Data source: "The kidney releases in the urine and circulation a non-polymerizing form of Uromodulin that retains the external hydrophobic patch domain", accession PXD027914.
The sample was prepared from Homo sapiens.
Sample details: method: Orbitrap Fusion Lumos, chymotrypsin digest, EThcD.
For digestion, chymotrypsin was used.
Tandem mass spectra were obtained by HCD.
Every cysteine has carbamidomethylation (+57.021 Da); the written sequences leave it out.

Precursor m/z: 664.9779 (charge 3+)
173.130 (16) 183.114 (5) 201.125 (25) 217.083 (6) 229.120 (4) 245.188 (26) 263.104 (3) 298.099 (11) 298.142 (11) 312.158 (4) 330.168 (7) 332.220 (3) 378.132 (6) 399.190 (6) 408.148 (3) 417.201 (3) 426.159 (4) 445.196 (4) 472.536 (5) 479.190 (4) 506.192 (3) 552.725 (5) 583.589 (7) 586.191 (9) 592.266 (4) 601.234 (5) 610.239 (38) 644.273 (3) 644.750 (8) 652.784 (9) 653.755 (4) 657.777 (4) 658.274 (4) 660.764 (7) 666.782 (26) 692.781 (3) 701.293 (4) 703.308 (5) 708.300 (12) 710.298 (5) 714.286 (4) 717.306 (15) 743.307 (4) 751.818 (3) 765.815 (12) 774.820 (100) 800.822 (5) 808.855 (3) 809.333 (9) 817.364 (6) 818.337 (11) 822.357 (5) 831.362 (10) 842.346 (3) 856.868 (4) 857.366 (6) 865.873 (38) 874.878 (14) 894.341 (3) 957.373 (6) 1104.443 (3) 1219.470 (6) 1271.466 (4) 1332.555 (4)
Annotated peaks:
245.188: y2
332.220: y3
298.099: b2
426.159: b3
586.191: b4
714.286: b5
842.346: b6
957.373: b7
479.190: b7++
1104.443: b8
552.725: b8++
1219.470: b9
610.239: b9++
1332.555: b10
666.782: b10++
717.306: b11++
774.820: b12++
831.362: b13++
874.878: b14++
408.148: b3-H2O
601.234: b9-H2O++
657.777: b10-H2O++
658.274: b10-NH3++
708.300: b11-H2O++
765.815: b12-H2O++
822.357: b13-H2O++
865.873: b14-H2O++
173.130: int IS-CO
183.114: int IS-H2O
201.125: int IS
217.083: int TD
229.120: int N[Deamidated]I
263.104: int DF
312.158: int N[Deamidated]IT-H2O
330.168: int N[Deamidated]IT
378.132: int DFN[Deamidated]
417.201: int TDIS
445.196: int N[Deamidated]ITD
506.192: int QDFN[Deamidated]
Putative IDs:
1) HCQCKQDFN[Deamidated]ITDISLL | very high
Mods: deamidation on N9; Elemental formula: C84H133N23O29S2; Monoisotopic mass: 1991.9081 Da; Precursor error: +1.9 ppm; Explained intensity: 77%; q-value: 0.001; Protein match: Uromodulin (UMOD, P07911); Position in protein: 314-329; Protein's organism: Homo sapiens; Observed mass: 1991.912 Da; Stretches of unproven order: H1-C2